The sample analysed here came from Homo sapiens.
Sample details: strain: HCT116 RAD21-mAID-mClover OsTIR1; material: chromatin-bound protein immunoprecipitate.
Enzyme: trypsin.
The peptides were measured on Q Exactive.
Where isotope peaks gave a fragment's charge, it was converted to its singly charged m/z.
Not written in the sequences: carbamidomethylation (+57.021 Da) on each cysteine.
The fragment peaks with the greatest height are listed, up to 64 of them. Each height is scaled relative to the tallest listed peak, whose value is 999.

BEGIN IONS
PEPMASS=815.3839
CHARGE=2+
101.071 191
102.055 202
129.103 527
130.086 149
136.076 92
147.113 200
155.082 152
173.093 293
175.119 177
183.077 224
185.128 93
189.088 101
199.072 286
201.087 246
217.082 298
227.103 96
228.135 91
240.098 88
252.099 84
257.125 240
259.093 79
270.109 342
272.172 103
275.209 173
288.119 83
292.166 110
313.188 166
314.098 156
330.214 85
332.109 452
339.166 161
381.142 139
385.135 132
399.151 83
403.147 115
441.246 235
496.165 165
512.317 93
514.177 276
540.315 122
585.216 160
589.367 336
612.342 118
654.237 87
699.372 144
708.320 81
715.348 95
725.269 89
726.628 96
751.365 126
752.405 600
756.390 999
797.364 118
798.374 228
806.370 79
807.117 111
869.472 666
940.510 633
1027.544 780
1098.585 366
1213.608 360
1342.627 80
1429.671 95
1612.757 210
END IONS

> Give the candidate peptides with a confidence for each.
EASEDASALGSSSYKK
How sure: 99%

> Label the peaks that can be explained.
a1 102.055, y1-H2O 129.103, y1-NH3 130.086, imm(Y) 136.076, y1 147.113, a2 173.093, b2-H2O 183.077, internal AL 185.128, internal SE-CO 189.088, internal SE-H2O 199.072, b2 201.087, internal SE 217.082, b3-H2O 270.109, y2 275.209, b3 288.119, internal YK 292.166, internal SED-H2O 314.098, internal SED 332.109, b4-H2O 399.151, internal ASED 403.147, b5-H2O 514.177, b6-H2O 585.216, y5 612.342, y6 699.372, y14++ 715.348, y7 756.390, p-H2O++ 806.370, y8 869.472, y9 940.510, y10 1027.544, y11 1098.585, y12 1213.608, y14 1429.671

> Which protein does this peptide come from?
Probable RNA-binding protein 19 (RBM19, Q9Y4C8), residues 483 to 498.